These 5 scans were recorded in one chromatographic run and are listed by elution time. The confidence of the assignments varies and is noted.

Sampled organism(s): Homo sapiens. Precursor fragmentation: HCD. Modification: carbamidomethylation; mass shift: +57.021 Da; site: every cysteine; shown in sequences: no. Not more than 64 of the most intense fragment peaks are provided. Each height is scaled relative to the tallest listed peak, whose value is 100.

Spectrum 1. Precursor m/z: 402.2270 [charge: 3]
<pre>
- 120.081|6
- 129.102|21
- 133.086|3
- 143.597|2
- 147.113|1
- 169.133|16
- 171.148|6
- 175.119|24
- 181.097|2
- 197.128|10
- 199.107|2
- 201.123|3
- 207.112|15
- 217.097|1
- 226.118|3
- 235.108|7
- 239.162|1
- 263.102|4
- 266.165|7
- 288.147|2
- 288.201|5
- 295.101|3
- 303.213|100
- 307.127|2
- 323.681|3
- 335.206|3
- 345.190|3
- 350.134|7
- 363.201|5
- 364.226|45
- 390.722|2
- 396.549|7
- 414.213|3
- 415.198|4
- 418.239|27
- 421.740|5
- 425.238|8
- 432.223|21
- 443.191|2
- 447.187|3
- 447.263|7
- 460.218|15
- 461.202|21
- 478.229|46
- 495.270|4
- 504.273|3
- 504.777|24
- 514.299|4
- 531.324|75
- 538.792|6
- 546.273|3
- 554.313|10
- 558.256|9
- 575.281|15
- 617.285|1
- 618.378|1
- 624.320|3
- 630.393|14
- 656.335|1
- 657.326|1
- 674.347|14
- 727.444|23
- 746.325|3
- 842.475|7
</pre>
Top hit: KSFDPVLDKR (prob. 99%)
From protein: Ubiquinone biosynthesis O-methyltransferase, mitochondrial (COQ3, Q9NZJ6)
Location: 188-197
Organism: Homo sapiens
Measured neutral mass: 1203.659 Da
Order not shown by the fragments: none
Marked peaks: 120.081 = imm F, 143.597 = y2-NH3++, 169.133 = internal-PV-CO, 175.119 = y1, 197.128 = internal-PV, 199.107 = b2-NH3, 207.112 = internal-SF-CO, 217.097 = internal-SF-H2O, 235.108 = internal-SF, 263.102 = internal-FD, 266.165 = y4++, 288.147 = b5++, 303.213 = y2, 335.206 = a3, 345.190 = b3-H2O, 350.134 = internal-SFD, 363.201 = b3, 364.226 = y6++, 396.549 = precursor-NH3+++, 418.239 = y3, 421.740 = y7++, 425.238 = internal-DPVL, 447.187 = internal-SFDP, 460.218 = b4-H2O, 461.202 = b4-NH3, 478.229 = b4, 495.270 = y8++, 514.299 = y4-NH3, 531.324 = y4, 538.792 = y9++, 558.256 = b5-NH3, 575.281 = b5, 630.393 = y5, 656.335 = b6-H2O, 657.326 = b6-NH3, 674.347 = b6, 727.444 = y6, 842.475 = y7

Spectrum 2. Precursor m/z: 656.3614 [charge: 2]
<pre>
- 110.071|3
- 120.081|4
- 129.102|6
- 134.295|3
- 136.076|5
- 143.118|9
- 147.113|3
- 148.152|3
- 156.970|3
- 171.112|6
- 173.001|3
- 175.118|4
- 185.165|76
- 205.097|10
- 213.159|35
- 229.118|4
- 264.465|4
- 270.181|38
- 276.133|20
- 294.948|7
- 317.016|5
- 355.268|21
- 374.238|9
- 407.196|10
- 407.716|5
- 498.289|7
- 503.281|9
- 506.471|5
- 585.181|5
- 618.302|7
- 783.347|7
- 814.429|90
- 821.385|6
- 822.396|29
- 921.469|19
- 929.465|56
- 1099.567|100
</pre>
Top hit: VIGIDPVDENIK (prob. 99%)
From protein: Ubiquinone biosynthesis O-methyltransferase, mitochondrial (COQ3, Q9NZJ6)
Location: 171-182
Organism: Homo sapiens
Measured neutral mass: 1310.708 Da
Order not shown by the fragments: V1-I2, P6-V7, N10-I11
Marked peaks: 129.102 = y1-H2O, 143.118 = internal-IG-CO, 147.113 = y1, 171.112 = internal-IG, 185.165 = a2, 213.159 = b2, 229.118 = internal-ID, 270.181 = b3, 374.238 = y3, 407.716 = y7++, 498.289 = b5, 503.281 = y4, 618.302 = y5, 814.429 = y7, 929.465 = y8, 1099.567 = y10

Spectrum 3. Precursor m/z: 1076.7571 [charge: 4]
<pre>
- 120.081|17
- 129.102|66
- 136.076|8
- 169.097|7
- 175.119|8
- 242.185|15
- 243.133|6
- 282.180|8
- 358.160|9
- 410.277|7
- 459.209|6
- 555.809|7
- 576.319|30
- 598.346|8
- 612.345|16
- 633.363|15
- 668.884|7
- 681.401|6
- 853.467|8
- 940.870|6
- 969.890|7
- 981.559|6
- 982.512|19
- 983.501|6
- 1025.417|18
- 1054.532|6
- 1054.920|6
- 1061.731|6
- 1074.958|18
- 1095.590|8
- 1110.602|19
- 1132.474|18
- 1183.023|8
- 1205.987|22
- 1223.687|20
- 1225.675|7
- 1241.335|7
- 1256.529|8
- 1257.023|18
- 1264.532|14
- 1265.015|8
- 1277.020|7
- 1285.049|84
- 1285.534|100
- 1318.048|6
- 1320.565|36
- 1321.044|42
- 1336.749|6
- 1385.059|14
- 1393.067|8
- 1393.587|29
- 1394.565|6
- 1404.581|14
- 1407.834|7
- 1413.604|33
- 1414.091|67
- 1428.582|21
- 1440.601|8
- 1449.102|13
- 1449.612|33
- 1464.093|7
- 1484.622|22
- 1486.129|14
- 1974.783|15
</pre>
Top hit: LKPALETLDELLAAGEAGTFDVAVVDADKENCSAYYERC (prob. 90%)
From protein: Catechol O-methyltransferase domain-containing protein 1 (COMTD1, Q86VU5)
Location: 160-198
Organism: Homo sapiens
Measured neutral mass: 4302.999 Da
Order not shown by the fragments: L1-K2, P3-A4, L5-D9, G15-E16, T19-F20, A23-C39
Marked peaks: 120.081 = imm F, 136.076 = imm Y, 242.185 = b2, 282.180 = internal-PAL, 358.160 = internal-LDE, 410.277 = b4, 459.209 = internal-ETLD, 555.809 = b10++, 612.345 = b11++, 668.884 = b12++, 981.559 = b9, 1025.417 = y17++, 1074.958 = y18++, 1110.602 = b10, 1132.474 = y19++, 1223.687 = b11, 1256.529 = y21++, 1257.023 = y21++ isotope, 1285.049 = y22++, 1320.565 = y23++, 1336.749 = b12, 1404.581 = y25-H2O++, 1407.834 = b13, 1413.604 = y25++, 1440.601 = y26-NH3++, 1449.102 = y26++, 1449.612 = y26++ isotope, 1484.622 = y27++

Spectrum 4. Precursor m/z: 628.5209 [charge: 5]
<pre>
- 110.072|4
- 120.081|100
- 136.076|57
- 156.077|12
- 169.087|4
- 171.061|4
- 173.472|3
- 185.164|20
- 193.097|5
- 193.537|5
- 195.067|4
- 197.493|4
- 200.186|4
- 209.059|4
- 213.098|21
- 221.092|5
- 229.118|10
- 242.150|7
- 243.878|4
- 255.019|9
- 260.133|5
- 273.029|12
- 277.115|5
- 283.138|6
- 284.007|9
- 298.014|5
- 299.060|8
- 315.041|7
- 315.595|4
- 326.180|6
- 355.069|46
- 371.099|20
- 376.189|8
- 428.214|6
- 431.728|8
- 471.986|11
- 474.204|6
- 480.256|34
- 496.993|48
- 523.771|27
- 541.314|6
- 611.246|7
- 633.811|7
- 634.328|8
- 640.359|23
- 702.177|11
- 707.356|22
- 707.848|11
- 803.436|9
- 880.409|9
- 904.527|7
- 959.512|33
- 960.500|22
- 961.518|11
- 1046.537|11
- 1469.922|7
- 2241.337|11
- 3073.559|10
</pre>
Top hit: IVGAEVAYFVEFLQSAFGYSPSNVHVIGH as its M+1 isotope (prob. 90%)
From protein: Pancreatic triacylglycerol lipase (PNLIP, P16233)
Location: 140-168
Organism: Homo sapiens
Measured neutral mass: 3137.568 Da (M+1 peak)
Order not shown by the fragments: I1-A7, F9-A16, G18-Y19, S22-V26
Marked peaks: 110.072 = imm H, 120.081 = imm F, 136.076 = imm Y, 156.077 = y1, 185.164 = a2, 193.097 = internal-GY-CO, 213.098 = y2, 221.092 = internal-GY, 229.118 = internal-EV, 242.150 = internal-LQ, 326.180 = y3, 376.189 = internal-FVE, 431.728 = y8++, 480.256 = y9++, 523.771 = y10++, 633.811 = y12++, 634.328 = internal-PSNVHV, 640.359 = b7, 707.356 = y13++, 803.436 = b8, 959.512 = y9, 1046.537 = y10

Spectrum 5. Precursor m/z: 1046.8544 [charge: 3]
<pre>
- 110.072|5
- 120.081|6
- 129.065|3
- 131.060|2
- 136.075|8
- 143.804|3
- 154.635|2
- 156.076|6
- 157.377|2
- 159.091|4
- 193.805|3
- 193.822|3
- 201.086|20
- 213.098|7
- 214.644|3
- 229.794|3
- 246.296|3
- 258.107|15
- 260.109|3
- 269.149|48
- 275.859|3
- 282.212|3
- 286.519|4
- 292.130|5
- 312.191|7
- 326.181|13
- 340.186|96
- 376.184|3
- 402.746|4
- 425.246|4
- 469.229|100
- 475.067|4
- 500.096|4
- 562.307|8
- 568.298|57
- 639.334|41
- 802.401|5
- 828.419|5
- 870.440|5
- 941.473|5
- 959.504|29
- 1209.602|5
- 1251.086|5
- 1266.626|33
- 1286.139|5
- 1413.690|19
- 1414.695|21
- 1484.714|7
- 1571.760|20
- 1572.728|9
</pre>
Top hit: IVGAEVAYFVEFLQ[Deamidated]SAFGYSPSNVHVIGH (prob. 65%); or IVGAEVAYFVEFLQSAFGYSPSNVHVIGH as its M+1 isotope (prob. 20%)
Deamidation and a 13C precursor both add about 1 Da.
From protein: Pancreatic triacylglycerol lipase (PNLIP, P16233)
Location: 140-168
Organism: Homo sapiens
Measured neutral mass: 3137.541 Da
Marked peaks, assuming the first: 110.072 = imm H, 120.081 = imm F, 136.075 = imm Y, 156.076 = y1, 213.098 = y2, 258.107 = internal-GAE, 326.181 = y3, 376.184 = internal-FVE, 425.246 = y4, 562.307 = y5, 959.504 = y9, 1209.602 = y11, 1266.626 = y12, 1413.690 = y13, 1414.695 = y13 isotope, 1484.714 = y14, 1571.760 = y15